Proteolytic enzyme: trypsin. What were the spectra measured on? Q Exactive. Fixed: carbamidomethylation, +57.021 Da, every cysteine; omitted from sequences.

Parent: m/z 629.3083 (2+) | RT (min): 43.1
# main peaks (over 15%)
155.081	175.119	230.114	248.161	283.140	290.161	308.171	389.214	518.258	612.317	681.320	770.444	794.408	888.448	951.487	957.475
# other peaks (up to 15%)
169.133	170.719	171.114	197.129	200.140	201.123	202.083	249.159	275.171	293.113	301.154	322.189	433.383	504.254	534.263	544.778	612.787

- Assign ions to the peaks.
  275.171 → y3
389.214 → y4
518.258 → y5
681.320 → y6
794.408 → y7
957.475 → y8
301.154 → b3
200.140 → y2-H2O
201.123 → y2-NH3
534.263 → y9-H2O²⁺
155.081 → b2-H2O
283.140 → b3-H2O
230.114 → internal TQ
293.113 → internal YE

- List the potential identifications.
  ATQYLYENGAK
Probability correct: 0.99